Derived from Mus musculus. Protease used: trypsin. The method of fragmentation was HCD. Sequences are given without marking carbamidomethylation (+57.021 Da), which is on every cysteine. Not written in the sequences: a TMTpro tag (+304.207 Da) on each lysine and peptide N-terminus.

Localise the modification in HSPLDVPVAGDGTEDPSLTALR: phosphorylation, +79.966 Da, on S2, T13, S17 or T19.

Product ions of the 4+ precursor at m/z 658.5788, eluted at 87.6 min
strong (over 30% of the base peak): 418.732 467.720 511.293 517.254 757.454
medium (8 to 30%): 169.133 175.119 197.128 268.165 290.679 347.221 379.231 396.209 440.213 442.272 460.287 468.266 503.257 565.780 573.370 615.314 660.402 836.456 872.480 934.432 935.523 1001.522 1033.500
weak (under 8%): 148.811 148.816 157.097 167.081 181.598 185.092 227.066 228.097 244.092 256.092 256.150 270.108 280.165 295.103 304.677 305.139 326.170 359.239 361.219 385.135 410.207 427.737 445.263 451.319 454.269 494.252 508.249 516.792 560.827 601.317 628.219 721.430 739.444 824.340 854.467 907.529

A modification at S2 accounts for b(5)²⁺ at 467.720, b(6)²⁺ at 517.254 and b(6) at 1033.500, whereas one at T13 does not. Ion(s) b(6)²⁺ at 517.254, y(6) at 660.402 and y(7) at 757.454: match for S2, no match for S17. A fit to b(6)²⁺ at 517.254, y(6) at 660.402 and y(7) at 757.454 is obtained with S2 and not with T19. The residue carrying it is S2: HS[Phospho]PLDVPVAGDGTEDPSLTALR.

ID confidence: 99%
Interpreted peaks:
mz,ion
157.097,int(PS-CO)
167.081,int(PS-H2O)
169.133,int(VP-CO)
175.119,y(1)
185.092,int(PS)
197.128,int(VP)
244.092,int(AGD)
256.150,b(2)-H3PO4²⁺
268.165,int(PVA)
304.677,b(3)-H3PO4²⁺
305.139,b(2)²⁺
326.170,int(PLD)
359.239,y(3)
361.219,b(4)-H3PO4²⁺
379.231,y(7)²⁺
410.207,b(4)²⁺
418.732,b(5)-H3PO4²⁺
427.737,y(8)-H2O²⁺
440.213,int(PVAGD)
442.272,b(1)
460.287,y(4)
467.720,b(5)²⁺
468.266,b(6)-H3PO4²⁺
508.249,b(6)-H2O²⁺
511.293,b(2)-H3PO4
516.792,b(7)-H3PO4²⁺
517.254,b(6)²⁺
565.780,b(7)²⁺
573.370,y(5)
615.314,b(8)²⁺
660.402,y(6)
721.430,b(4)-H3PO4
739.444,y(7)-H2O
757.454,y(7)
836.456,b(5)-H3PO4
854.467,y(8)-H2O
872.480,y(8)
934.432,b(5)
935.523,b(6)-H3PO4
1001.522,y(9)
1033.500,b(6)